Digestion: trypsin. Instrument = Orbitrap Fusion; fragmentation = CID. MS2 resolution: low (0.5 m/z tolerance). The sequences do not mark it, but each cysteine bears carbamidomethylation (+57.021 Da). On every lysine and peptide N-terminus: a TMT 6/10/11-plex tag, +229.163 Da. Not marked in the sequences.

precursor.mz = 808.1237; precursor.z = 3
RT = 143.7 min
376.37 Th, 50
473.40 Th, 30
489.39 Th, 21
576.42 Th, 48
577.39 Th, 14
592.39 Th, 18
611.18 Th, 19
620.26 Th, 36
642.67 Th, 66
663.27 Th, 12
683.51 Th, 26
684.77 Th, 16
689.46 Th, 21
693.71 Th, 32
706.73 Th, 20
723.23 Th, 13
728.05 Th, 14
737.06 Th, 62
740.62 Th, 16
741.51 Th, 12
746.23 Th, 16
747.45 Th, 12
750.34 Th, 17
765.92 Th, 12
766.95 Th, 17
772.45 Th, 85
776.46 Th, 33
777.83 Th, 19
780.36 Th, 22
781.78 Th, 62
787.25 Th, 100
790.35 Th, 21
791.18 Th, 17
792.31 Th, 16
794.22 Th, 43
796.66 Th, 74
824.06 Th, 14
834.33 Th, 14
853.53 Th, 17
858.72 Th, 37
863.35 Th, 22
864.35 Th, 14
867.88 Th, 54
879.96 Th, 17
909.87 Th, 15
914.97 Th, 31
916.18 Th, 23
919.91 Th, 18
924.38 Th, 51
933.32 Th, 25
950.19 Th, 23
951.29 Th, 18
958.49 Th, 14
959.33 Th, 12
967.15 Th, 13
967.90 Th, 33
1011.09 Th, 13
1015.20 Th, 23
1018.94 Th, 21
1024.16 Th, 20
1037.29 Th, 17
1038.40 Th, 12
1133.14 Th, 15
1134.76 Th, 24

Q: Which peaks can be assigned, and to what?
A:
| m/z | ion |
|---|---|
| 489.39 | y2 +IK |
| 576.42 | y3 +S |
| 689.46 | y4 +L |
| 776.46 | y5 +S |
| 863.35 | y6 +S |
| 1018.94 | y17++ |
| 693.71 | b10++ |
| 737.06 | b11++ +S |
| 824.06 | b13++ +SS |
| 867.88 | b14++ +S |
| 924.38 | b15++ +L |
| 967.90 | b16++ +S |
| 1024.16 | b17++ +I |
| 1015.20 | b17-H2O++ |
| 376.37 | y1 or b5++ |
| 620.26 | b9++ or b4-NH3 |
| 780.36 | b12++ or y12++ |
| 577.39 | y3 isotope |
| 864.35 | y6 isotope |

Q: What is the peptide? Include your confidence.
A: RPPGNISWTFSSSSLSIK 0.99

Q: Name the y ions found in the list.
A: y2, y3, y4, y5, y6 and y17.